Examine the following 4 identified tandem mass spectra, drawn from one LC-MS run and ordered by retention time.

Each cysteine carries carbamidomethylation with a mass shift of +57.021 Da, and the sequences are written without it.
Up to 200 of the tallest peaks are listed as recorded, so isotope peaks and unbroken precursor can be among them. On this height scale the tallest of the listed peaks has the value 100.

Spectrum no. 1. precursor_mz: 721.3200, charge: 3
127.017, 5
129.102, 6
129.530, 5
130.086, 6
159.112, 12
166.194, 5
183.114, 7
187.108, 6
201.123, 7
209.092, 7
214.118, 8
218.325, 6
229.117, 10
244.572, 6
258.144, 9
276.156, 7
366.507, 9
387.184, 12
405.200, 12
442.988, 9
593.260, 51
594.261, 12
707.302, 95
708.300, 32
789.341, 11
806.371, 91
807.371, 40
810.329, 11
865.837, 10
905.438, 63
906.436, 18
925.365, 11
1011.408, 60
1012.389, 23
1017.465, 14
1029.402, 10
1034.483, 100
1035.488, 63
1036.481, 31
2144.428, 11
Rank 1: QPSQNDSANSVEVVNGMEEK - 90%
Formula: C86H140N26O37S
Mass error: -9.8 ppm
Share of listed intensity explained: 87%
Protein's organism: Homo sapiens
Peaks accounted for: y2+ = 276.16 | y3+ = 405.20 | y5+ = 593.26 | y6+ = 707.30 | y7+ = 806.37 | y8+ = 905.44 | y9+ = 1034.48 | y19++ = 1017.47 | y1-H2O+ = 129.10 | y1-NH3+ = 130.09 | y2-H2O+ = 258.14 | y3-H2O+ = 387.18 | y7-NH3+ = 789.34 | b2-NH3+ = 209.09 | b8-H2O+ = 810.33 | b9-NH3+ = 925.37 | b10-H2O+ = 1011.41 | b10-NH3+ = 1012.39 | int SV-CO = 159.11 | int SV = 187.11 | int VE-CO = 201.12 | int VN = 214.12 | int VE = 229.12 | y5+ isotope = 594.26 | y6+ isotope = 708.30 | y7+ isotope = 807.37 | y8+ isotope = 906.44 | y9+ isotope = 1035.49

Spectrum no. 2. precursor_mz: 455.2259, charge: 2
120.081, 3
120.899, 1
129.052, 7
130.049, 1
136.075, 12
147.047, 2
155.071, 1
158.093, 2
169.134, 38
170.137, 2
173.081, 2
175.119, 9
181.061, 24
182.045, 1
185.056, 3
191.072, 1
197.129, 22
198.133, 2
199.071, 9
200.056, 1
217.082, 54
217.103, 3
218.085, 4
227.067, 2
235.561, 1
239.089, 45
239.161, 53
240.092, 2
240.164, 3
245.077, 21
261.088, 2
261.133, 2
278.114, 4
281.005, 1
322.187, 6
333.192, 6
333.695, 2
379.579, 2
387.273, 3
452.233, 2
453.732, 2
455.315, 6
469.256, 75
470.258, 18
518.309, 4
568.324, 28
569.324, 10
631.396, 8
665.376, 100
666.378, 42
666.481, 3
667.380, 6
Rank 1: DQ[+0.9840]PVFFR - 99%
Formula: C43H60N10O12
Mass error: -2.2 ppm
Share of listed intensity explained: 68%
Protein's organism: Homo sapiens
Peaks accounted for: y1+ = 175.12 | y2+ = 322.19 | y3+ = 469.26 | y4+ = 568.32 | y5+ = 665.38 | y5++ = 333.19 | b2+ = 245.08 | y1-NH3+ = 158.09 | y3-NH3+ = 452.23 | b2-H2O+ = 227.07 | a2+ = 217.08 | int PV-CO = 169.13 | int PV = 197.13 | F immonium = 120.08 | int PV-CO isotope = 170.14 | int PV isotope = 198.13 | a2+ isotope = 218.09 | y5++ isotope = 333.70 | y3+ isotope = 470.26 | y4+ isotope = 569.32 | y5+ isotope = 666.38 | y5+ 2nd isotope = 667.38

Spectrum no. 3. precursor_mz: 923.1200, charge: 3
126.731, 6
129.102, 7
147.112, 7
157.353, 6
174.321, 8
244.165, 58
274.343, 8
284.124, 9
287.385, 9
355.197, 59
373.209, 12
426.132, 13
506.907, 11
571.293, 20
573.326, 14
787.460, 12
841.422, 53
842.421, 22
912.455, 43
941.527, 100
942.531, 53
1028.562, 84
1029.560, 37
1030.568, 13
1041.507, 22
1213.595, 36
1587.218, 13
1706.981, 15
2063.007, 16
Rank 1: M[+15.9949]VQTIQAAAETAYDMVSPGTLSIEPK - 90%
Formula: C119H195N29O42S2
Mass error: -2.7 ppm
Share of listed intensity explained: 85%
Protein's organism: Homo sapiens
Peaks accounted for: y1+ = 147.11 | y2+ = 244.17 | y3+ = 373.21 | y5+ = 573.33 | y7+ = 787.46 | y9+ = 941.53 | y10+ = 1028.56 | y1-H2O+ = 129.10 | y3-H2O+ = 355.20 | b5-H2O+ = 571.29 | b8-H2O+ = 841.42 | b9-H2O+ = 912.46 | b10-H2O+ = 1041.51 | b12-H2O+ = 1213.60 | b8-H2O+ isotope = 842.42 | y9+ isotope = 942.53 | y10+ isotope = 1029.56 | y10+ 2nd isotope = 1030.57

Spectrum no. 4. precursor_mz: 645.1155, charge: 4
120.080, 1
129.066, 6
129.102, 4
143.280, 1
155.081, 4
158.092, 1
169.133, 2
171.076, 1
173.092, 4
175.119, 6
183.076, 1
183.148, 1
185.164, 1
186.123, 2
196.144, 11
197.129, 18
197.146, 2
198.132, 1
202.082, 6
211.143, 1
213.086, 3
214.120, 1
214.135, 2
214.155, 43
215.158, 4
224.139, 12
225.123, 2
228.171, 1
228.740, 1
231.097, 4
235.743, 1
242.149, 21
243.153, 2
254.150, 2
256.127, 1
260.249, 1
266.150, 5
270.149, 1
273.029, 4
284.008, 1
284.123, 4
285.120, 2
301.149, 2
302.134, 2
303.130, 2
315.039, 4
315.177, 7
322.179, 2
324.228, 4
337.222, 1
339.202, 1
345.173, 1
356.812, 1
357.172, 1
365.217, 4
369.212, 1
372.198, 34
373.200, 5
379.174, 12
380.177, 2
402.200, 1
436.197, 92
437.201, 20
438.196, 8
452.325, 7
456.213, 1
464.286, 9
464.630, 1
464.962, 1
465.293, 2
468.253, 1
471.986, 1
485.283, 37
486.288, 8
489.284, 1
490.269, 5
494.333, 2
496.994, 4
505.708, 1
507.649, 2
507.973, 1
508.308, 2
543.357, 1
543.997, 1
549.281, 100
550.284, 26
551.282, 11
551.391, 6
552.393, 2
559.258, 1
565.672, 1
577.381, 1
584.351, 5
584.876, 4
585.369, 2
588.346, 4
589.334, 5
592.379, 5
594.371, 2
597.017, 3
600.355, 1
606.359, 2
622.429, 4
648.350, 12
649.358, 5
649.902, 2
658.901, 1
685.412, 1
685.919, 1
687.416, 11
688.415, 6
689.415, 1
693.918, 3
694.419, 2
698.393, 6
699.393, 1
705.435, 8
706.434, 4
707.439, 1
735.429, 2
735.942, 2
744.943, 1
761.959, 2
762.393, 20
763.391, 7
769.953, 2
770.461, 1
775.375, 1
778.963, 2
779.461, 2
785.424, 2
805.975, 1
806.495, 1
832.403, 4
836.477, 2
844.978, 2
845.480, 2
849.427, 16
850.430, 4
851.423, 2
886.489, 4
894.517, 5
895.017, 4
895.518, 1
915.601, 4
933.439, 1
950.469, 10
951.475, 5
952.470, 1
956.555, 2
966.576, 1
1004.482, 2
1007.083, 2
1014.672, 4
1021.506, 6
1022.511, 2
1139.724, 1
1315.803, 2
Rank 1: QIPPAVVKPLIVATEATSNVLGGM[+15.9949]R - 99%
Formula: C114H197N31O34S
Mass error: -1.2 ppm
Share of listed intensity explained: 79%
Protein's organism: Homo sapiens
Peaks accounted for: y1+ = 175.12 | y3+ = 379.17 | y4+ = 436.20 | y5+ = 549.28 | y6+ = 648.35 | y7+ = 762.39 | y8+ = 849.43 | y9+ = 950.47 | y10+ = 1021.51 | b2+ = 242.15 | b3+ = 339.20 | b6+ = 606.36 | b7+ = 705.44 | y1-NH3+ = 158.09 | y3-CH4SO+ = 315.18 | y4-CH4SO+ = 372.20 | y5-CH4SO+ = 485.28 | y6-CH4SO+ = 584.35 | y7-CH4SO+ = 698.39 | y8-CH4SO+ = 785.42 | y8-NH3+ = 832.40 | y9-NH3+ = 933.44 | y10-NH3+ = 1004.48 | b2-H2O+ = 224.14 | b2-NH3+ = 225.12 | b3-NH3+ = 322.18 | b5-H2O+ = 489.28 | b5-NH3+ = 490.27 | b6-H2O+ = 588.35 | b6-NH3+ = 589.33 | b7-H2O+ = 687.42 | b11-NH3+ = 1139.72 | b16-NH3++ = 805.98 | b19-H2O++ = 956.56 | a2+ = 214.16 | int AT-H2O = 155.08 | int AT = 173.09 | int IP-CO = 183.15 | int NV-CO = 186.12 | int SN = 202.08 | int IP = 211.14 | int TE-H2O = 213.09 | int NV = 214.12 | int VK = 228.17 | int TE = 231.10 | int PPA = 266.15 | int ATE-H2O = 284.12 | int TSN-H2O = 285.12 | int SNV = 301.15 | int ATE = 302.13 | int TSN = 303.13 | int PLI = 324.23 | int PPAV = 365.22 | int TSNV = 402.20 | int KPLI = 452.33 | int PPAVV = 464.29 | int PLIVA = 494.33 | int PPAVVK = 592.38 | a2+ isotope = 215.16 | b2+ isotope = 243.15 | y4-CH4SO+ isotope = 373.20 | y3+ isotope = 380.18 | y4+ isotope = 437.20 | int PPAVV isotope = 465.29 | y5-CH4SO+ isotope = 486.29 | y5+ isotope = 550.28 | y5+ 2nd isotope = 551.28 | y6+ isotope = 649.36 | b7-H2O+ isotope = 688.42 | b7-H2O+ 2nd isotope = 689.42 | y7-CH4SO+ isotope = 699.39 | b7+ isotope = 706.43 | b7+ 2nd isotope = 707.44 | y7+ isotope = 763.39 | y8+ isotope = 850.43 | y9+ isotope = 951.48 | y9+ 2nd isotope = 952.47 | y10+ isotope = 1022.51

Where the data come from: Species of origin: Homo sapiens. Proteolysis was carried out with trypsin. Acquired with HCD fragmentation.